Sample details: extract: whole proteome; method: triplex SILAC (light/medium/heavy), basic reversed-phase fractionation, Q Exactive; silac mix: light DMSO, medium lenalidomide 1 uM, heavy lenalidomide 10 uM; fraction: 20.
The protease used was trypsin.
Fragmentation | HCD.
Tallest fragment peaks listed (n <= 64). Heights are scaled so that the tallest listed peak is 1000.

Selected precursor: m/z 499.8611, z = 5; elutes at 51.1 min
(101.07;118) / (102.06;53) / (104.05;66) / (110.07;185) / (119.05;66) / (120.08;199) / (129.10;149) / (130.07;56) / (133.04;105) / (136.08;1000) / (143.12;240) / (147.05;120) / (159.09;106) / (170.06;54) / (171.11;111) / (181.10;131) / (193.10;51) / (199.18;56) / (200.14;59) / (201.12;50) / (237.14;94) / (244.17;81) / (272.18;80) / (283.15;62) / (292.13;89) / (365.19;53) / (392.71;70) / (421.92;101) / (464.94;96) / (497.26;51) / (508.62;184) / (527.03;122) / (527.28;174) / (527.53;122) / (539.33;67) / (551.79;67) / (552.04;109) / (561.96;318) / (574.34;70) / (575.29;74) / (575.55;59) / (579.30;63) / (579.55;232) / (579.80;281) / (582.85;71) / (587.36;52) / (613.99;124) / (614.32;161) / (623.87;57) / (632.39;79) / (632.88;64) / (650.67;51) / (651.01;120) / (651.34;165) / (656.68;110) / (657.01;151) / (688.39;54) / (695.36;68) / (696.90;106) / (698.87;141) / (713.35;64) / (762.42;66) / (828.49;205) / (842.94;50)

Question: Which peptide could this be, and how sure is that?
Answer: YQVHQGVC[Carbamidomethyl]MEVSPLRPRPWR
Probability correct: 0.99

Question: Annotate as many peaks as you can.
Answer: 136.08 [imm(Y)]; 561.96 [y13+++]; 110.07 [imm(H)]; 508.62 [y12+++]; 614.32 [y15+++ isotope]; 657.01 [y16+++ isotope]; 613.99 [y15+++]; 101.07 [imm(Q)]; 656.68 [y16+++]; 159.09 [imm(W)]; 696.90 [y11++]; 133.04 [imm(C(cam))]; 421.92 [y10+++]; 464.94 [y11+++]; 292.13 [b2]; 582.85 [y9++]; 574.34 [y9-NH3++]; 539.33 [y8++]; 104.05 [imm(M)]; 762.42 [y12++]; 713.35 [b6]; 623.87 [y10-NH3++]; 688.39 [y11-NH3++]; 102.06 [imm(E)]; 365.19 [QVH internal]